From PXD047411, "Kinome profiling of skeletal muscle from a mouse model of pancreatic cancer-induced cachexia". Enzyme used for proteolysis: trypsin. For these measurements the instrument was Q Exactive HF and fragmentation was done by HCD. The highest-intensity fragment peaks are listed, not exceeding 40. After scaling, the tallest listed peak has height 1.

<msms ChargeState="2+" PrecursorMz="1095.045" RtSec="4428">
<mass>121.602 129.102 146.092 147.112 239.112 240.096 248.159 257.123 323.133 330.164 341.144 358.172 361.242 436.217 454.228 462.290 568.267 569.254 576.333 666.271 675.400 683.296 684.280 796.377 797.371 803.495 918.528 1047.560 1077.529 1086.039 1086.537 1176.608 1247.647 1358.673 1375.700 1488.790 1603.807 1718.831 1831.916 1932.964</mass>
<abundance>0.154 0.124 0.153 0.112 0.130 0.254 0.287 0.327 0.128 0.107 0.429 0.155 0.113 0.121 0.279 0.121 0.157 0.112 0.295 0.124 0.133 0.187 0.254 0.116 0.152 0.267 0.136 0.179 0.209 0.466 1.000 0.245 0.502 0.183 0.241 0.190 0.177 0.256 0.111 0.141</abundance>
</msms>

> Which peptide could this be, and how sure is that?
QQTLDDLQAEEDKVNTLTK (99%)

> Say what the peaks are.
prec-NH3 2+ (1086.54); y11 (1247.65); prec-H2O 2+ (1086.04); b3-NH3 (341.14); b2 (257.12); y5 (576.33); y2 (248.16); b4-NH3 (454.23); y7 (803.50); y15 (1718.83); b6-NH3 (684.28); b2-NH3 (240.10); y10 (1176.61); y12 (1375.70); y13 (1488.79); b6-H2O (683.30); y12-NH3 (1358.67); y9 (1047.56); y14 (1603.81); b5-H2O (568.27); b3 (358.17); b7-NH3 (797.37); y17 (1932.96); y8 (918.53); y6 (675.40); b2-H2O (239.11); y1-H2O (129.10); y4 (462.29); b7-H2O (796.38); y3 (361.24); y1 (147.11); b5-NH3 (569.25); y16 (1831.92); int TLD (330.16)

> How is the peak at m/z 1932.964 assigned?
Ion y17 is the peak at m/z 1932.964: the last 17 residues (TLDDLQAEEDKVNTLTK), charge 1+.

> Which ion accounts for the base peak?
The signal at m/z 1086.537 is annotated prec-NH3 2+: the whole peptide after loss of ammonia.